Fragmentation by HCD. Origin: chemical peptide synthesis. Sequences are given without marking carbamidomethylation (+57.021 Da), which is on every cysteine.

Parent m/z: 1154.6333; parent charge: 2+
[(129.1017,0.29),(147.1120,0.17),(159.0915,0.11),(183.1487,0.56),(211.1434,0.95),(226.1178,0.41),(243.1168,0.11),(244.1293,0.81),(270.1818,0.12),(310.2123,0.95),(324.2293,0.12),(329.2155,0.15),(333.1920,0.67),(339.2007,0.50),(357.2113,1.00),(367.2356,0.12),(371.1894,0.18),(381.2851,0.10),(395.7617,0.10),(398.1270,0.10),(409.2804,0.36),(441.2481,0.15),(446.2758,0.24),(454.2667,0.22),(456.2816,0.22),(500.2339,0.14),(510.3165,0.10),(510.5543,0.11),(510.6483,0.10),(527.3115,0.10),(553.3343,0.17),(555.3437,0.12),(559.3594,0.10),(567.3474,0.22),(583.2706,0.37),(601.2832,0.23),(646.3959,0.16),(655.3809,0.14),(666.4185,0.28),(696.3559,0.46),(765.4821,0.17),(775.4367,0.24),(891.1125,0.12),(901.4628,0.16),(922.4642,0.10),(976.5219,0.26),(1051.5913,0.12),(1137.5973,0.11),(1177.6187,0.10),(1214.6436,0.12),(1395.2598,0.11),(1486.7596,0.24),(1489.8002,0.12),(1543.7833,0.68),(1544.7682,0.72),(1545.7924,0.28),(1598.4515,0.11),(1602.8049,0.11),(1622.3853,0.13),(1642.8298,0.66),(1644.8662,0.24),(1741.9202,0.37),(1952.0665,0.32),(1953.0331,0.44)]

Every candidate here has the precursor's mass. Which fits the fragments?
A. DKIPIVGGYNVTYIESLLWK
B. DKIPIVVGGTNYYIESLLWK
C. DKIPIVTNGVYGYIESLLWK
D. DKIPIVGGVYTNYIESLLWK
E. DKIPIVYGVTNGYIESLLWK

DKIPIVVGGTNYYIESLLWK, labeled B.

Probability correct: 99%
Fragment assignments: y1 = 147.1120, y2 = 333.1920, y3 = 446.2758, y4 = 559.3594, y5 = 646.3959, y6 = 775.4367, y8 = 1051.5913, y9 = 1214.6436, y12 = 1486.7596, y13 = 1543.7833, y14 = 1642.8298, y15 = 1741.9202, y17 = 1952.0665, y17 2+ = 976.5219, b2 = 244.1293, b3 = 357.2113, b4 = 454.2667, b5 = 567.3474, b6 = 666.4185, b7 = 765.4821, y1-H2O = 129.1017, b2-H2O = 226.1178, b3-H2O = 339.2007, b15-H2O = 1644.8662, a3 = 329.2155, internal IP-CO = 183.1487, internal IP = 211.1434, internal PIV = 310.2123, internal IPI = 324.2293, internal PIVV = 409.2804, imm(W) = 159.0915